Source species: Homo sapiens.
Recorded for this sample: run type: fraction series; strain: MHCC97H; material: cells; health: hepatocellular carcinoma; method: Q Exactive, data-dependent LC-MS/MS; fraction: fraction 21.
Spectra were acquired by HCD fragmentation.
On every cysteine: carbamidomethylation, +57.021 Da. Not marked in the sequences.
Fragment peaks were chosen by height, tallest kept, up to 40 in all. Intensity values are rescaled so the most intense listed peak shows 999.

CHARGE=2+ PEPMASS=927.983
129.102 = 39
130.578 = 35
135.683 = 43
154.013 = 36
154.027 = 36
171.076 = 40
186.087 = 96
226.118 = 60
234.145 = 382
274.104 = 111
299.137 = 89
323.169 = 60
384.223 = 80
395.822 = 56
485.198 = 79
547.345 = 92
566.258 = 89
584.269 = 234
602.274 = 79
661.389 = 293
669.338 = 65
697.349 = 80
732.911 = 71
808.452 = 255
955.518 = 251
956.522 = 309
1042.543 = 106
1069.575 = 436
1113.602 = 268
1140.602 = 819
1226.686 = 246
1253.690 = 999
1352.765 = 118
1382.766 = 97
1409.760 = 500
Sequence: GATSEGVLANFFNSLLSK, high
Calculated monoisotopic mass: 1853.9523 Da | Matched intensity: 74% | Protein match: Cytoplasmic dynein 1 light intermediate chain 1 (DYNC1LI1, Q9Y6G9) | Location: 437-454 | Taxon: Homo sapiens
Interpreted peaks: 1253.690 = y11+ | 1140.602 = y10+ | 1409.760 = y13+ | 1069.575 = y9+ | 234.145 = y2+ | 661.389 = y6+ | 808.452 = y7+ | 955.518 = y8+ | 584.269 = b7-H2O+ | 1352.765 = y12+ | 274.104 = internal-SEG | 186.087 = internal-AN | 547.345 = y5+ | 299.137 = b4-H2O+ | 697.349 = b8-H2O+ | 485.198 = b6-H2O+ | 602.274 = b7+ | 129.102 = y1-H2O+